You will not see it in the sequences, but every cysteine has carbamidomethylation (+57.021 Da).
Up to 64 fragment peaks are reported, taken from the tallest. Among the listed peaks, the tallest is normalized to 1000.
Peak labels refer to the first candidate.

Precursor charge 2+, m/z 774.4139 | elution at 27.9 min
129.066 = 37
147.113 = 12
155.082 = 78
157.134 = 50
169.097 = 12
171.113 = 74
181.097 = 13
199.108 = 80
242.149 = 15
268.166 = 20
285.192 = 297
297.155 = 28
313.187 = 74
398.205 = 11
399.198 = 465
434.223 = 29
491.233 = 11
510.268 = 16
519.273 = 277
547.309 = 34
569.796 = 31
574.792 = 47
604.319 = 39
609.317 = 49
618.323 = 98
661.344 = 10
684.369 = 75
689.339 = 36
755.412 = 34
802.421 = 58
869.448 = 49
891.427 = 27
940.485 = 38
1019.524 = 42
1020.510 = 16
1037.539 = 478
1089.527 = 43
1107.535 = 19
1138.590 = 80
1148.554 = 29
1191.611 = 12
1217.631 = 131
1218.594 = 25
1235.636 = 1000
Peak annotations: b2 = 129.07, y1 = 147.11, internal PA = 169.10, internal LG = 171.11, internal PT-H2O = 181.10, internal PT = 199.11, internal GAI = 242.15, a4 = 285.19, b4 = 313.19, y4 = 434.22, internal PANAH = 491.23, y10-H2O++ = 510.27, y10++ = 519.27, y5 = 547.31, y11++ = 569.80, internal PANAHL = 604.32, y12-H2O++ = 609.32, y12++ = 618.32, y6 = 684.37, y7 = 755.41, y8 = 869.45, y9 = 940.49, y10-H2O = 1019.52, y10-NH3 = 1020.51, y10 = 1037.54, y11 = 1138.59, y12-H2O = 1217.63, y12 = 1235.64
Putative peptide: AGAIPTPANAHLGTEK 0.99
Formula: C67H110N20O22
Cleavages seen: 11 of 15
Taxon: Sordaria macrospora
Order not shown by the fragments: A1-G2, A3-I4, G13-E15

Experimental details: Taxonomy: Sordaria macrospora. Sample details: strain: R19027 (wild type); genotype: wild type; genome: PRJNA391581; material: mycelium; time: 7 days; medium: BMM liquid medium; method: trypsin digestion, pH 8. Proteins were digested with trypsin.